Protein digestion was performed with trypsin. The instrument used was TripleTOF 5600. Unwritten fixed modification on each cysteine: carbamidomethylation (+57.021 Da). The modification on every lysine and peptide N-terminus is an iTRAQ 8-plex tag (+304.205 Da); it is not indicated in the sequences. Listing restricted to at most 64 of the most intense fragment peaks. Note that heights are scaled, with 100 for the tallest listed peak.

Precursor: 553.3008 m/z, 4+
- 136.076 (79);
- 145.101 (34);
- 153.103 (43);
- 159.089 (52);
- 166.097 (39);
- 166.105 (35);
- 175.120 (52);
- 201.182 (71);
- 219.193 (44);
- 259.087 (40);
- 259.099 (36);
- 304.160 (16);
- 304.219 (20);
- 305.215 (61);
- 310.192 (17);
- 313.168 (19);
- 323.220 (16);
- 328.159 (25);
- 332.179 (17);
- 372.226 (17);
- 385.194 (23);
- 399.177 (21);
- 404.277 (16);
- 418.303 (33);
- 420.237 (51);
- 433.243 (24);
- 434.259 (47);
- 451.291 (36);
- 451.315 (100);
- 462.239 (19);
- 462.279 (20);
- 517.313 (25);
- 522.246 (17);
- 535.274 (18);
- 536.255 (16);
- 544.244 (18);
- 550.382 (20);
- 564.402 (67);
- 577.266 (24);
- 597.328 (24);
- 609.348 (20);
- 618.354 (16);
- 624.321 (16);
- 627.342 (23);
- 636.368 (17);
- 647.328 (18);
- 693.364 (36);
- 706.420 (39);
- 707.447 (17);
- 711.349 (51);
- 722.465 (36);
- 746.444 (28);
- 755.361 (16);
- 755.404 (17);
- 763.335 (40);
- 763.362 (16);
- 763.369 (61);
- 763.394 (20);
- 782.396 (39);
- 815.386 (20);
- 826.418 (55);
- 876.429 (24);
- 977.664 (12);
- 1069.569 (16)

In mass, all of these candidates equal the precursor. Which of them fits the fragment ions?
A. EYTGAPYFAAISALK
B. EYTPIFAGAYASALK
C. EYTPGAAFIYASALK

Best fit: A

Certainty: 99%
Fragment annotation: 136.076: immonium Y, 305.215: whole tag, 434.259: b1, 451.315: y1, 564.402: y2, 597.328: b2, 722.465: y4, 755.404: b4, 826.418: b5, 977.664: y7